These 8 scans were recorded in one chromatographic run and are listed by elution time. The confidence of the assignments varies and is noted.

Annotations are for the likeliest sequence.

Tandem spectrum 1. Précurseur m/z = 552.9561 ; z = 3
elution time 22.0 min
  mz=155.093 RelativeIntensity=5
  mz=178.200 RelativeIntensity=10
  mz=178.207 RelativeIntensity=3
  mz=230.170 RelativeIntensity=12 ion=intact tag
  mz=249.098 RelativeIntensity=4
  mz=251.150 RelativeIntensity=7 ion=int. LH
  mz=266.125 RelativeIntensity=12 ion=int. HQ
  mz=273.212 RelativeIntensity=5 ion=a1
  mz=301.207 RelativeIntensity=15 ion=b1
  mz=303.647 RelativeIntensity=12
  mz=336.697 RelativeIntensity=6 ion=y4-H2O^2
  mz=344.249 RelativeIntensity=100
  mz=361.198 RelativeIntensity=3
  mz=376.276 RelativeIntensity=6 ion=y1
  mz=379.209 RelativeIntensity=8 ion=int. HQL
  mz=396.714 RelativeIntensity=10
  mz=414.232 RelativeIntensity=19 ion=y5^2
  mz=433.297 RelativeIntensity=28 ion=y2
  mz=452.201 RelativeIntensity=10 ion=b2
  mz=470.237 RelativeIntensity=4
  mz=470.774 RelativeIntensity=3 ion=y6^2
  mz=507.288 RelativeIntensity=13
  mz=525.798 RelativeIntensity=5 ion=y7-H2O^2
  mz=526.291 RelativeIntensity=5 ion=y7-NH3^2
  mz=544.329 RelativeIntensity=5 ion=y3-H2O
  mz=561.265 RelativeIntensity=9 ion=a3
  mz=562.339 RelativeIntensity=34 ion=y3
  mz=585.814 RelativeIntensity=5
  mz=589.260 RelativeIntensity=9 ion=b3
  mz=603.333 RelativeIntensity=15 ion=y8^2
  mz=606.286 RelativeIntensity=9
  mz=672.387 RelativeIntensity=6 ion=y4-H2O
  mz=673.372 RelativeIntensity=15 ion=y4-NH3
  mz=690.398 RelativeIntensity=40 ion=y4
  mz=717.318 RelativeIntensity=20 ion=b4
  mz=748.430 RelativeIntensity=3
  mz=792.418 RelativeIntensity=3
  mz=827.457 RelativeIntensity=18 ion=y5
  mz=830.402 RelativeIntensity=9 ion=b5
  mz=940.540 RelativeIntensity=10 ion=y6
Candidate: (tmt)-AC(triox)HQLHQEGK(tmt)
Conf.: very likely
Close rivals: none
Backbone bonds with an ion: 9 of 9; Source protein: Aflatoxin B1 aldehyde reductase member 2 (Akr7a2, Q8CG76); Residues: 163-172; Protein's organism: Mus musculus; Precursor neutral mass: 1655.846 Da

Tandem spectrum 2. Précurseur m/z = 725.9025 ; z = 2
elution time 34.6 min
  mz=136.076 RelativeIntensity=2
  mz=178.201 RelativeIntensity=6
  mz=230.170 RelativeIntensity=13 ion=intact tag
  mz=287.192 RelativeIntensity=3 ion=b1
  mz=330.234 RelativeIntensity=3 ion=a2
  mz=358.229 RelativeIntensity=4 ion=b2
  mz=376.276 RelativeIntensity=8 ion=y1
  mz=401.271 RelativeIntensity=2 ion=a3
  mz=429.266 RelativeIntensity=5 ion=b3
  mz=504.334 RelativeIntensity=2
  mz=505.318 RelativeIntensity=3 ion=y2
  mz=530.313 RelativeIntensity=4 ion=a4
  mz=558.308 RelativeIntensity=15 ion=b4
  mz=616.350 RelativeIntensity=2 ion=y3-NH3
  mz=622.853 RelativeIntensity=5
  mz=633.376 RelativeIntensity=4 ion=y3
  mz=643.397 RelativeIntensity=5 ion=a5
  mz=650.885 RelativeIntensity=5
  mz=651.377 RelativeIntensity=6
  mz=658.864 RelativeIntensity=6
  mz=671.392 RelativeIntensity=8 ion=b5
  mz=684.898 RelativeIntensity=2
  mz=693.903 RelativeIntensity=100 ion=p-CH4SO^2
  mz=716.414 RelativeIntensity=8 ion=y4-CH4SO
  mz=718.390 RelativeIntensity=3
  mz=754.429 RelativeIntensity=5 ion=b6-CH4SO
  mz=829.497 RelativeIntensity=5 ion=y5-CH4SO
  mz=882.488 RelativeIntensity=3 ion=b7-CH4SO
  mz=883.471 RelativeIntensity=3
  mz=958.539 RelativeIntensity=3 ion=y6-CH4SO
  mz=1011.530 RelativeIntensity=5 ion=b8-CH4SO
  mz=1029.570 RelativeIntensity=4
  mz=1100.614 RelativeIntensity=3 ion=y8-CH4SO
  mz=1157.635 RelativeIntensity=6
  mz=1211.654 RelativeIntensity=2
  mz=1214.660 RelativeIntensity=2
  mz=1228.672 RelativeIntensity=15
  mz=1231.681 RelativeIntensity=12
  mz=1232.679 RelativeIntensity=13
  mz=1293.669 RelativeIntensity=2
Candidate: (tmt)-GAAELM(ox)QQ(deam)K(tmt)
Conf.: likely
Close rivals: (tmt)-GAAELM(ox)Q(deam)QK(tmt) (long shot)
Source protein: Betaine--homocysteine S-methyltransferase 1 (Bhmt, O35490); Residues: 378-386; Protein's organism: Mus musculus; Precursor neutral mass: 1449.790 Da

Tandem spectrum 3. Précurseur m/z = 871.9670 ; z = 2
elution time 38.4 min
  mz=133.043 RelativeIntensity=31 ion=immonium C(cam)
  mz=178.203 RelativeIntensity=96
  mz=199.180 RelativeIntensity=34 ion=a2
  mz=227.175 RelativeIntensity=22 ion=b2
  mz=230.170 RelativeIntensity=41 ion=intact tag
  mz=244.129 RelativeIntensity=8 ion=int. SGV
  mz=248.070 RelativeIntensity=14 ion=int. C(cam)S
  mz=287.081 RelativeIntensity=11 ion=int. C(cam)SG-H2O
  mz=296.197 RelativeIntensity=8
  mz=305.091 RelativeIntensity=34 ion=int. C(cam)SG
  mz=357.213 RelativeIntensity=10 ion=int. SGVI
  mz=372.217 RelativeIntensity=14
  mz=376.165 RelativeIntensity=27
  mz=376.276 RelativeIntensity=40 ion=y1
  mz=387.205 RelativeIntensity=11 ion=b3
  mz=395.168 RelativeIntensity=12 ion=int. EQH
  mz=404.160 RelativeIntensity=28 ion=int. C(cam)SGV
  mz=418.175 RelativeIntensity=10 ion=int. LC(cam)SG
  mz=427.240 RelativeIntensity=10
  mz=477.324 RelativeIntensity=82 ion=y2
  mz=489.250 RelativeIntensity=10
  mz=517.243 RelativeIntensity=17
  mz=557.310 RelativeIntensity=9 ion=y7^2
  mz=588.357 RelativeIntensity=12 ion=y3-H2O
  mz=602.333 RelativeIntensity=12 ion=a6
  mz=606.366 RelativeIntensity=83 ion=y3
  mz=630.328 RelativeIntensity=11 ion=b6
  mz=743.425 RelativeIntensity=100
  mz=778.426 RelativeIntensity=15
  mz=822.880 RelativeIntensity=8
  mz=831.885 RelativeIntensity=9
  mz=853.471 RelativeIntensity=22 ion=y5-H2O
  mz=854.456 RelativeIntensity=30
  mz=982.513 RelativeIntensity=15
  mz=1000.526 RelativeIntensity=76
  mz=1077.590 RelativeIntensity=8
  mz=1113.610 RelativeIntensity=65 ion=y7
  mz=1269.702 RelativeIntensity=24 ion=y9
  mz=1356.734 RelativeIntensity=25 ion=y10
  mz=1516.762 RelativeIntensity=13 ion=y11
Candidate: LLC(cam)SGVIEQHETK(tmt)
Conf.: near certain
Close rivals: none
Backbone bonds with an ion: 7 of 12; Source protein: Succinyl-CoA:glutarate CoA-transferase (Sugct, Q7TNE1); Residues: 424-436; Protein's organism: Mus musculus; Precursor neutral mass: 1741.919 Da

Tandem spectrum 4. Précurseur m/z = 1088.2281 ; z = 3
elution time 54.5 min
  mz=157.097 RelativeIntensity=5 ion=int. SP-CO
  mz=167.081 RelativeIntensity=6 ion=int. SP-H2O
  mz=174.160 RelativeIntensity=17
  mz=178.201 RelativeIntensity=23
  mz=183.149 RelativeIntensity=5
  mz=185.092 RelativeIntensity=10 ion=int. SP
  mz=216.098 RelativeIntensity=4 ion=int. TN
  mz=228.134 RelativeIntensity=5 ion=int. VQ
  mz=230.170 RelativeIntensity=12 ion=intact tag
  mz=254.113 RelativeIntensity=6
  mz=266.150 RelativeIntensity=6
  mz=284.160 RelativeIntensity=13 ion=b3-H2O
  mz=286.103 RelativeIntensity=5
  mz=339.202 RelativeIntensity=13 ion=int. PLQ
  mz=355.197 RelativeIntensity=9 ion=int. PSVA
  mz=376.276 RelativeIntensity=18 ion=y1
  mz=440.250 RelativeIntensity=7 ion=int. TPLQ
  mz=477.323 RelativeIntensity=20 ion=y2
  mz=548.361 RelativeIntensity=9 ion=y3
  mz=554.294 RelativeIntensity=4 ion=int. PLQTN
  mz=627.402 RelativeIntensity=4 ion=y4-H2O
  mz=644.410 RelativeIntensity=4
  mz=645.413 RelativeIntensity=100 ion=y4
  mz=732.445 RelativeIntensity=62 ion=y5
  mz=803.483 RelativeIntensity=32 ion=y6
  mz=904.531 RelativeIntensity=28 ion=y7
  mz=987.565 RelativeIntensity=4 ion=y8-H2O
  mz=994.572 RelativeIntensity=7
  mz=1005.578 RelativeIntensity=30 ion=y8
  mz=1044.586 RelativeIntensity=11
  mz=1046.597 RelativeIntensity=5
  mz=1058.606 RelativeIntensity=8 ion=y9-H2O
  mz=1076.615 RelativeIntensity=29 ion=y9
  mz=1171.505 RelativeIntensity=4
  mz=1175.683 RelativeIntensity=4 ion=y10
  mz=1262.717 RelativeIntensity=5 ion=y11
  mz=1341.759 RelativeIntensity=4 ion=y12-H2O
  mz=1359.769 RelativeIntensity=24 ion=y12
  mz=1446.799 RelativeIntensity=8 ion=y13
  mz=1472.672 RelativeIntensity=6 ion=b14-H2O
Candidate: LSTPLQTNC(cam)TASESVVQSPSVATTASPATK(tmt)
Conf.: very likely
Close rivals: none
Backbone bonds with an ion: 13 of 29; Source protein: Aminoacyl tRNA synthase complex-interacting multifunctional protein 1 (Aimp1, P31230); Residues: 82-111; Protein's organism: Mus musculus; Precursor neutral mass: 3261.662 Da

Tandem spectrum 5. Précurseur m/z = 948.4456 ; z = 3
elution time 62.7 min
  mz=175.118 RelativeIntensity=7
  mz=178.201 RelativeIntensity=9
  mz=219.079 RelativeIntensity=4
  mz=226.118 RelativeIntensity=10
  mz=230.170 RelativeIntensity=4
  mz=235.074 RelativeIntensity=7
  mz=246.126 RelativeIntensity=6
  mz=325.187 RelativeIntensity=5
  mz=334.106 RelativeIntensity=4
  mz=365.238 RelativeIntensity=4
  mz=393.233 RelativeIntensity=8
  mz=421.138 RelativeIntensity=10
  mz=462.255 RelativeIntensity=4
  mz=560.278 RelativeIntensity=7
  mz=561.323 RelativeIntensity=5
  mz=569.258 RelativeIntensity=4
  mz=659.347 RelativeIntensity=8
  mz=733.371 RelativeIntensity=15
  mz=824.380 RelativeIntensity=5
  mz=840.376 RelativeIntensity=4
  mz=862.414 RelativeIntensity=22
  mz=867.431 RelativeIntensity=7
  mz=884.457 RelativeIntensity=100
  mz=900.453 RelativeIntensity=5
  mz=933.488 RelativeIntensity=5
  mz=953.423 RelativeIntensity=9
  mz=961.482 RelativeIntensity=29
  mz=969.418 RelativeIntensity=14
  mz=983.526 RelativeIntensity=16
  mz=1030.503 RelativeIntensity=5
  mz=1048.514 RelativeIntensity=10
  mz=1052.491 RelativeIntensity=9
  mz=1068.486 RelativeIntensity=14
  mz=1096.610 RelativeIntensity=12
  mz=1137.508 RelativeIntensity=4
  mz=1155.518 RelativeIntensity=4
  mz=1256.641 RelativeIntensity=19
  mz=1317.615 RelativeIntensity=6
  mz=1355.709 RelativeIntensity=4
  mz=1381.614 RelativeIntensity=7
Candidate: unknown
Precursor neutral mass: 2842.315 Da

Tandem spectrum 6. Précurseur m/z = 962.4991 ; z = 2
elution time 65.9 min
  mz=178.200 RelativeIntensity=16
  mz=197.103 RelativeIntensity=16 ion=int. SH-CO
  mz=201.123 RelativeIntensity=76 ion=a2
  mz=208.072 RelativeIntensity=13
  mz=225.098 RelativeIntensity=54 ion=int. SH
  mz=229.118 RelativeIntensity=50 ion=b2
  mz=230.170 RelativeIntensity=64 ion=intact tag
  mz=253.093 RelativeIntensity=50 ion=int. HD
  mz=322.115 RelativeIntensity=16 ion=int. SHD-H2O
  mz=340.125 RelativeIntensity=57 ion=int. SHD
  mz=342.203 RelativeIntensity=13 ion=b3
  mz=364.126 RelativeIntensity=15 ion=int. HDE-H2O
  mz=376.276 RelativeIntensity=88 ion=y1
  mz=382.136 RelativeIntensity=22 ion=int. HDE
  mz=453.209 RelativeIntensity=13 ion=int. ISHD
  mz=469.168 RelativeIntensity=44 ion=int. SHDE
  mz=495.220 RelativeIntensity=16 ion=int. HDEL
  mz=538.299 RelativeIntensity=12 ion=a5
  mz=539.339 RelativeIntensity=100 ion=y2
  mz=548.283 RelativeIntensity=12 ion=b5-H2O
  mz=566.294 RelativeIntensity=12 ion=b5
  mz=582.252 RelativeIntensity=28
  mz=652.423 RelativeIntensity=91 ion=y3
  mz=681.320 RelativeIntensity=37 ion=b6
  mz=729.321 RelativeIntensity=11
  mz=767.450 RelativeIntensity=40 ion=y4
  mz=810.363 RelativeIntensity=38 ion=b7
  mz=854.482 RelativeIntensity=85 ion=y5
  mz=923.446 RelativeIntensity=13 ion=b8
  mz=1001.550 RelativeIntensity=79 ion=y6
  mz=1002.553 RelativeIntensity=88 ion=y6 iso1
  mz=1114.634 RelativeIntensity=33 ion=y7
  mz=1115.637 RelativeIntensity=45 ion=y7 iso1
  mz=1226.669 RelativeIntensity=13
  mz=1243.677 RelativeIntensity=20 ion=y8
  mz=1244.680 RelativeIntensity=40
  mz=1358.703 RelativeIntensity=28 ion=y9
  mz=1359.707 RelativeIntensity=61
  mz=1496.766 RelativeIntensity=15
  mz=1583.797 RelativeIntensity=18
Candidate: DLISHDELFSDIYK(tmt)
Conf.: near certain
Close rivals: none
Backbone bonds with an ion: 11 of 13; Source protein: Translationally-controlled tumor protein (Tpt1, P63028); Residues: 6-19; Protein's organism: Mus musculus; Precursor neutral mass: 1922.984 Da

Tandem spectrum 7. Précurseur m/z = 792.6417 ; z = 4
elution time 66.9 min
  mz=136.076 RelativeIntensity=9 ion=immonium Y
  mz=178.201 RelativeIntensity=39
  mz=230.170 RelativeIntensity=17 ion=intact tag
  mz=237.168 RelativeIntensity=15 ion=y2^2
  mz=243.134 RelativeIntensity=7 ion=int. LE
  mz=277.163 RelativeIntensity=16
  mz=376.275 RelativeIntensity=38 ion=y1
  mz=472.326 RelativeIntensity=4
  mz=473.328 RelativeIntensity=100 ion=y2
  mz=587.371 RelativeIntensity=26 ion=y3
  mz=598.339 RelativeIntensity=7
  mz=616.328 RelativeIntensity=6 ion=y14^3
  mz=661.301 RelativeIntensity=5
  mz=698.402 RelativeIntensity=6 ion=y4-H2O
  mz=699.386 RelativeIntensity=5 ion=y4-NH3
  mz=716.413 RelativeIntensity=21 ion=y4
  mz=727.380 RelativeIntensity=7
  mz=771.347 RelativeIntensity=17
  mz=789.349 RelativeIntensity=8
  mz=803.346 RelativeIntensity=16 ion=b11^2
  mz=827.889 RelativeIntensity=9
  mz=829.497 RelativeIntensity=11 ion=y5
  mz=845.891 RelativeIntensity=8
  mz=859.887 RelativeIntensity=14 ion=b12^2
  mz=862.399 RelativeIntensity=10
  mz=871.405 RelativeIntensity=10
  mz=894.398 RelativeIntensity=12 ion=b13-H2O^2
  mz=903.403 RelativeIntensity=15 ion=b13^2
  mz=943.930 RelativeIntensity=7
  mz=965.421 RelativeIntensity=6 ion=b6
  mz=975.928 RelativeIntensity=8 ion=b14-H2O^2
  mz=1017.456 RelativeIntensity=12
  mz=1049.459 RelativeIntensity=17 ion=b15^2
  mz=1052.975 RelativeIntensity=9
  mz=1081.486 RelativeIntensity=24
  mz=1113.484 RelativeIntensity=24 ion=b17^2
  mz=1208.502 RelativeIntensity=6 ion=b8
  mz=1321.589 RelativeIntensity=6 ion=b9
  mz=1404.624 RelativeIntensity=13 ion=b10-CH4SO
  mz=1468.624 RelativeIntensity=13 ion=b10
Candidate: (tmt)-SPW(diox)SMDENLM(ox)HISYEAGILENPK(tmt)
Conf.: toss-up
Close rivals: (tmt)-SPWSM(diox)DENLM(ox)HISYEAGILENPK(tmt) (long shot)
Source protein: Argininosuccinate synthase (Ass1, P16460); Residues: 177-199; Protein's organism: Mus musculus; Precursor neutral mass: 3166.538 Da

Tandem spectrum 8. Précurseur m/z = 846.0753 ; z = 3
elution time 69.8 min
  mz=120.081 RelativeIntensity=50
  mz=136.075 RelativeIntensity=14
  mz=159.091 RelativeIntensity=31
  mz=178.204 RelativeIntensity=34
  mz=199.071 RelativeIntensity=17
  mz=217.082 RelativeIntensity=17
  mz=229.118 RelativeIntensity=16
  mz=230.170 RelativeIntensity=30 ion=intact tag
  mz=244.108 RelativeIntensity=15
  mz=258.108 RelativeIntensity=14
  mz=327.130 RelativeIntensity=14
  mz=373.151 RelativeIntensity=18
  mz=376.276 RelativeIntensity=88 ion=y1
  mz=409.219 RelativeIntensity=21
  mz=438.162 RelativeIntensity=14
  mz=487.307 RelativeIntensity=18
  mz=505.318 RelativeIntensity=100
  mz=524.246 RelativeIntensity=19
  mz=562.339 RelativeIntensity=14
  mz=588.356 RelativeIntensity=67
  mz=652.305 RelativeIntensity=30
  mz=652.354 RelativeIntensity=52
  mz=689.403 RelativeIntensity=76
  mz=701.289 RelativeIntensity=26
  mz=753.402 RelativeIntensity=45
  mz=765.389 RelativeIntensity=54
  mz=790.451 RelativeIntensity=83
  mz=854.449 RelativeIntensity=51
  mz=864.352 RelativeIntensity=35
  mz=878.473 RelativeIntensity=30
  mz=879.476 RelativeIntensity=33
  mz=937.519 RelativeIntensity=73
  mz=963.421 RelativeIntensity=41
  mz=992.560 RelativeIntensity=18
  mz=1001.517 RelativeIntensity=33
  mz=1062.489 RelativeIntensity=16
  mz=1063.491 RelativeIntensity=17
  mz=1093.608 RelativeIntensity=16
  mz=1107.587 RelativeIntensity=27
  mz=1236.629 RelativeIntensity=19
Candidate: (tmt)-QRGSETDTDSEVHESASDK(tmt)
Conf.: long shot
Close rivals: (tmt)-N(deam)LFFQC(cam)MSQNVPSTNYLSR (long shot); (tmt)-NLFFQC(cam)MSQN(deam)VPSTNYLSR (long shot)
Precursor neutral mass: 2535.204 Da

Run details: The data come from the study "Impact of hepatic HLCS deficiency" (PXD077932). The sample material stems from Mus musculus. Recorded for this sample: run type: fraction series; material: liver; genotype: Hlcs floxed; time: 24 h fasted; tmt mix: eGFP-injected control and iCre-injected Hlcs liver knockout; fraction: 17. Digestion enzyme: trypsin. Instrument: Orbitrap Fusion Lumos (fragmentation by HCD).